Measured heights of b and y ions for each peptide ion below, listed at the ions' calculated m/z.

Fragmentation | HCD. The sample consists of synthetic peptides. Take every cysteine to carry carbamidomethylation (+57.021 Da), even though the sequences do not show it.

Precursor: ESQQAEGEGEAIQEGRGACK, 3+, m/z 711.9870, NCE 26
147.11 2 y1
217.08 2 b2
307.14 3 y2
345.14 3 b3
435.20 2 y4
453.22 3 y8++
473.20 4 b4
544.24 5 b5
545.28 7 y10++
609.80 2 y11++
638.31 25 y12++
648.32 4 y6
702.83 10 y13++
731.34 79 y14++
777.37 3 y7
795.86 78 y15++
831.38 100 y16++
895.41 39 y17++
905.43 11 y8
959.44 6 y18++
1002.96 2 y19++
1018.51 4 y9
1089.55 2 y10
1275.61 1 y12

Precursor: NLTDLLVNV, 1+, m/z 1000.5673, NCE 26
228.13 15 b2
232.13 6 y2
329.18 5 b3
331.20 4 y3
444.21 38 b4
444.28 5 y4
557.29 77 b5
670.38 100 b6
769.45 74 b7
883.49 6 b8

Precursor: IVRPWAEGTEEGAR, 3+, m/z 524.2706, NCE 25
175.12 19 y1
213.16 35 b2
246.16 8 y2
281.14 9 y5++
303.18 62 y3
326.70 7 b5++
331.66 23 y6++
360.17 12 y7++
362.22 33 b6++
369.26 32 b3
424.69 6 y8++
426.74 44 b7++
432.22 85 y4
455.25 23 b8++
460.21 11 y9++
505.77 25 b9++
561.26 82 y5
570.30 8 b10++
601.78 15 y11++
634.82 4 b11++
652.39 33 b5
662.31 43 y6
663.33 9 b12++
679.83 75 y12++
719.33 100 y7
723.43 75 b6
729.36 31 y13++
848.37 18 y8
852.47 54 b7
909.49 31 b8
919.41 8 y9
1010.54 13 b9

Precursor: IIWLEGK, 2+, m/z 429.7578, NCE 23
147.11 2 y1
204.13 4 y2
227.18 33 b2
316.67 3 y5++
333.18 5 y3
373.22 9 y6++
413.25 2 b3
446.26 7 y4
632.34 100 y5
745.42 15 y6